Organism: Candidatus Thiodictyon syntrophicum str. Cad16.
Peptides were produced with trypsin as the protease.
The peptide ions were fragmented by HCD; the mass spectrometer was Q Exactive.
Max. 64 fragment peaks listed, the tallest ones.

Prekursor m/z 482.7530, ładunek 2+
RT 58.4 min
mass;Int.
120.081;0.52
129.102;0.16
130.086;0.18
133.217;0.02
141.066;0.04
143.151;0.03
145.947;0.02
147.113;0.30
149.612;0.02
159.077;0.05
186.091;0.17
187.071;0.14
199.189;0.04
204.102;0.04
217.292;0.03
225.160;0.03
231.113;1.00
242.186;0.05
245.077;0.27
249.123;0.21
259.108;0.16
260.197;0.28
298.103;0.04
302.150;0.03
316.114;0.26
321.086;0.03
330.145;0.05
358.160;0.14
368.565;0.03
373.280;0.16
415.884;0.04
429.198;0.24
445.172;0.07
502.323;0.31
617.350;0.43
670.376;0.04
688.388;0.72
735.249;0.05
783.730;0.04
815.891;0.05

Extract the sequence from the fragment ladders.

Precursor at m/z 482.7530 and 2+, hence neutral mass 963.491 Da.

y-ion ladder, read starting at the C-terminus, from H2O plus a proton (19.018):
y1 147.113: +128.095 = K
y2 260.197: +113.084 = L/I
y3 373.280: +113.083 = L/I
y4 502.323: +129.043 = E
y5 617.350: +115.027 = D
y6 688.388: +71.038 = A
Delta (MH+ - last y): 276.11 = a gap that may be E + F (this step gives no order)

Combined: {276.11}ADELLK. These steps give only the mass of each gap. Mass does not tell L from I, so L stands for either.

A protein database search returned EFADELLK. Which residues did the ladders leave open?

- EF: calculated 276.111, observed 276.11
The whole peptide comes to 963.491 Da, against 963.491 measured.

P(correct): 99%
Marked peaks:
120.081 → immonium F
129.102 → y1-H2O
130.086 → y1-NH3
147.113 → y1
159.077 → AD-CO internal
187.071 → AD internal
242.186 → y2-H2O
245.077 → DE internal
249.123 → a2
259.108 → b2-H2O
260.197 → y2
298.103 → ADE-H2O internal
316.114 → ADE internal
330.145 → b3-H2O
358.160 → DEL internal
373.280 → y3
429.198 → ADEL internal
445.172 → b4-H2O
502.323 → y4
617.350 → y5
670.376 → y6-H2O
688.388 → y6